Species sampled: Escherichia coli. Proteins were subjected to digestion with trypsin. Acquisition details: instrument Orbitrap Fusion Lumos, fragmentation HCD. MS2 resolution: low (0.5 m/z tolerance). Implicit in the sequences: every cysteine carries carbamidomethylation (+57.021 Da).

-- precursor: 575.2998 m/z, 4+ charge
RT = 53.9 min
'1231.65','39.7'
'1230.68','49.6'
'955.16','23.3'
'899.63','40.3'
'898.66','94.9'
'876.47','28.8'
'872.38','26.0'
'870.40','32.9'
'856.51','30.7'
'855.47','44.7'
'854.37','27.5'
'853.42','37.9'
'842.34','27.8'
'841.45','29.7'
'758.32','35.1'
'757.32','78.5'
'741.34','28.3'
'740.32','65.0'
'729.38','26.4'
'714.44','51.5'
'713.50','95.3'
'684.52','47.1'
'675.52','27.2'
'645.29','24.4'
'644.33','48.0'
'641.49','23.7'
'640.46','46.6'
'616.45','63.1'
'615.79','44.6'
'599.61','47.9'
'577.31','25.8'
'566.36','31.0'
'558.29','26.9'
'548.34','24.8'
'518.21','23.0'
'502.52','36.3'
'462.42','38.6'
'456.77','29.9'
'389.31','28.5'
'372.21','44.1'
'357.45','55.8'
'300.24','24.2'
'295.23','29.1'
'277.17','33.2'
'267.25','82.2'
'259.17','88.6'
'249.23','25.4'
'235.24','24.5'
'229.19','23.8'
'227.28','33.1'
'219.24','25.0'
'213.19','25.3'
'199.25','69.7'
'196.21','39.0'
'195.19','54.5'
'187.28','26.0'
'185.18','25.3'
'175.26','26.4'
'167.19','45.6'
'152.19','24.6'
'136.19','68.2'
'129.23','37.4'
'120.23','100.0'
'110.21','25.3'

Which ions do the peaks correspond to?
H immonium 110.21; Y immonium 136.19; y1 175.26; y3²⁺ 195.19; a2 249.23; b2-H2O 259.17; b2 277.17; y6²⁺ 357.45; y3 389.31; y11³⁺ 456.77; y4 502.52; y10²⁺ 615.79; y5 616.45; y11-H2O²⁺ 675.52; y11²⁺ 684.52; y6 713.50; y6 M+1 714.44; y14²⁺ 841.45; y7 876.47; y15²⁺ 898.66; y16²⁺ 955.16; y10 1230.68; y10 M+1 1231.65

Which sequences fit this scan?
- EM(ox)LLDAIEHPEKYPNLTIR, probability 99%

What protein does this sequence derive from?
PFL-like enzyme TdcE (tdcE, P42632), residues 718 to 736.

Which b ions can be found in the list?
b2.

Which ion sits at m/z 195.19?
The signal at m/z 195.19 is annotated y3²⁺: the last 3 residues (TIR), charge 2+.

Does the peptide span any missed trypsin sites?
Number missed: 1, directly after K12.